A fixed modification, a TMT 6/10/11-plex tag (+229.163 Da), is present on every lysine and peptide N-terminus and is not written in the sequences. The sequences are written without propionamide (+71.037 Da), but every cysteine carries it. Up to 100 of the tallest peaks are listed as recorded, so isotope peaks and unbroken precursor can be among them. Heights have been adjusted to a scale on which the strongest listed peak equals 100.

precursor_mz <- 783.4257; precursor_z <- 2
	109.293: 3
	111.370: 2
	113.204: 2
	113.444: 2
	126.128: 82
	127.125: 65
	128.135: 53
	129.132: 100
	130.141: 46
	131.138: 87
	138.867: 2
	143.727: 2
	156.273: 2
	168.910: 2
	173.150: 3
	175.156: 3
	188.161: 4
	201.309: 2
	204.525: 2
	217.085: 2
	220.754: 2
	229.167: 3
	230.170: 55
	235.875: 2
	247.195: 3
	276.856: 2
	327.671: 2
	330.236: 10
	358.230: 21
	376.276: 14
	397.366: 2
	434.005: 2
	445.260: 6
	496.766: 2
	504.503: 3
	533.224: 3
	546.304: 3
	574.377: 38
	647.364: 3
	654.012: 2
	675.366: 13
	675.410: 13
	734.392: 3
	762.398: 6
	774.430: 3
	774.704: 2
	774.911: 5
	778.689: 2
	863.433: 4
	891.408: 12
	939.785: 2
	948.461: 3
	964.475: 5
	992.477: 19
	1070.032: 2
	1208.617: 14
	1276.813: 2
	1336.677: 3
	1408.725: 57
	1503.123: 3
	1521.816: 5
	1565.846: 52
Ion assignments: 376.276 y1 +K, 574.377 y3 +PT, 675.410 y4 +T, 1208.617 y9, 358.230 b1 +Q, 445.260 b2 +S, 546.304 b3 +T, 762.398 b5 +ES, 891.408 b6 +E, 992.477 b7 +T, 330.236 a1, 734.392 a5, 863.433 a6, 964.475 a7, 774.430 precursor-H2O++, 774.911 precursor-NH3++, 1565.846 precursor, 230.170 intact tag, 126.128 reporter, 127.125 reporter, 128.135 reporter, 129.132 reporter, 130.141 reporter, 131.138 reporter
Peptide call: QSTESETPTK (firm)
Modified residues: only the fixed ones | Molecular formula: C60[13C]8H114N14[15N]2O25 | Backbone bonds with an ion: 7 of 9 | Organism: Mus musculus | Precursor neutral mass: 1564.837 Da

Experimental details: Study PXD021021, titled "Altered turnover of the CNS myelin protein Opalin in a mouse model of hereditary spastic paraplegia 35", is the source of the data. The biological source of the sample is Mus musculus. The sample: material: brain myelin; mixed conditions: wild type and FA2H knockout at 6, 13 and 17 months. The sample was digested using trypsin. Spectrometer: LTQ Orbitrap Velos. Fragments with a clear isotope pattern were recalculated as singly charged ions.